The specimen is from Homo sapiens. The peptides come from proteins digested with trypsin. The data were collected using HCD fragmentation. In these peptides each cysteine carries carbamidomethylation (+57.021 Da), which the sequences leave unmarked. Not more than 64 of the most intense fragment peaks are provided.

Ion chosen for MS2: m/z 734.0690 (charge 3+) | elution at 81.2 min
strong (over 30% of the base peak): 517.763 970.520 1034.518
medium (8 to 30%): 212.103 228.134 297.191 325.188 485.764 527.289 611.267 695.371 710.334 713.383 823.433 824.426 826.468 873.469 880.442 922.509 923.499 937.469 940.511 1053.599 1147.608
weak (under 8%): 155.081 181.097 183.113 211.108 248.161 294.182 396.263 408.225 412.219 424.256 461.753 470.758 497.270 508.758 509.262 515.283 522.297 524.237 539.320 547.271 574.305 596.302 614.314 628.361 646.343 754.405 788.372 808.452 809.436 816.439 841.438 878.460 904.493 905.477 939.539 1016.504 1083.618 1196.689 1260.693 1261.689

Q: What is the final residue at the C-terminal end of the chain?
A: K, that is, lysine.

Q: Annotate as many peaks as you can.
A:
248.161: y2
524.237: y4
611.267: y5
710.334: y6
823.433: y7
412.219: y7 2+
880.442: y8
937.469: y9
1034.518: y10
517.763: y10 2+
1147.608: y11
574.305: y11 2+
1260.693: y12
228.134: b2
325.188: b3
539.320: b5
754.405: b7
841.438: b8
940.511: b9
1053.599: b10
547.271: y5-CH4SO
646.343: y6-CH4SO
873.469: y9-CH4SO
970.520: y10-CH4SO
1016.504: y10-H2O
485.764: y10-CH4SO 2+
508.758: y10-H2O 2+
1196.689: y12-CH4SO
211.108: b2-NH3
408.225: b4-H2O
522.297: b5-NH3
824.426: b8-NH3
922.509: b9-H2O
923.499: b9-NH3
297.191: a3
155.081: int PG
212.103: int NP
424.256: int PGGLV
614.314: int PTLSQS
509.262: y10-H2O 2+ iso1
1261.689: y12 iso1

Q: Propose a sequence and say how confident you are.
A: LNPTLSQSVILPGGLVSM(+15.99)ETK (0.99)

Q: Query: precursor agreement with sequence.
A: Calc. m/z 734.0680, error +1.4 ppm.